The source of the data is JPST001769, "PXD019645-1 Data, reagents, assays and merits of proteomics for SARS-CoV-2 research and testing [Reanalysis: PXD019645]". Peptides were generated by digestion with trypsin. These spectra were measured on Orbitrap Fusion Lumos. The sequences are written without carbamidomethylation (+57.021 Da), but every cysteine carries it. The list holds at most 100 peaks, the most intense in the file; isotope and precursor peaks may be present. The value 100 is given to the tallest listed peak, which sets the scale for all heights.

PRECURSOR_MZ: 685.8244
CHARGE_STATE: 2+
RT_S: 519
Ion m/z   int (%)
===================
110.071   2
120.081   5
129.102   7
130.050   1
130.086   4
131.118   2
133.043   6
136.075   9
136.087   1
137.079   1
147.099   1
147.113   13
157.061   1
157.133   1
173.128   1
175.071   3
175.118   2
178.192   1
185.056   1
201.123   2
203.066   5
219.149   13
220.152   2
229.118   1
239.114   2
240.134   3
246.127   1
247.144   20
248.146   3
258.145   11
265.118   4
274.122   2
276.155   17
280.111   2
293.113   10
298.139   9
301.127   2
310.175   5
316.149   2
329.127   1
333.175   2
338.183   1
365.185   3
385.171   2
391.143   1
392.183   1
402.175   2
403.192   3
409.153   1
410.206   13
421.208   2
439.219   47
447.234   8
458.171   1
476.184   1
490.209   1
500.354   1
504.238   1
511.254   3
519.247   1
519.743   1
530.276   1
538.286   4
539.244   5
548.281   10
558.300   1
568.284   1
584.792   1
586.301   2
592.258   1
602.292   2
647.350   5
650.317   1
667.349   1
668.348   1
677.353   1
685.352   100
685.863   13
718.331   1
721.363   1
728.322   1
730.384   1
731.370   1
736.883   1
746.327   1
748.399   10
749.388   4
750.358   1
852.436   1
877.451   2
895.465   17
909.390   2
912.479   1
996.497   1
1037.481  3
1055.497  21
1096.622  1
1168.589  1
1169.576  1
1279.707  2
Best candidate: DSLCFTVTHYK
Estimated confidence: 99%
Mods: only the fixed ones
Precursor mass error: +0.4 ppm
Intensity explained: 32%
Precursor neutral mass: 1369.634 Da
Stretches of unproven order: D1-S2
Interpreted peaks: [(110.071, "imm. H"), (120.081, "imm. F"), (129.102, "y1-H2O"), (130.086, "y1-NH3"), (133.043, "imm. C(cam)"), (136.075, "imm. Y"), (137.079, "imm. Y isotope"), (147.113, "y1"), (175.071, "a2"), (185.056, "b2-H2O"), (203.066, "b2"), (298.139, "b3-H2O"), (310.175, "y2"), (316.149, "b3"), (338.183, "int VTH"), (391.143, "int CFT-H2O"), (402.175, "int THY"), (409.153, "int CFT"), (447.234, "y3"), (458.171, "b4-H2O"), (476.184, "b4"), (519.247, "y8-H2O++"), (519.743, "y8-NH3++"), (530.276, "y4-H2O"), (548.281, "y4"), (584.792, "y9++"), (647.350, "y5"), (730.384, "y6-H2O"), (731.370, "y6-NH3"), (748.399, "y6"), (877.451, "y7-H2O"), (895.465, "y7"), (1037.481, "y8-H2O"), (1055.497, "y8"), (1168.589, "y9")]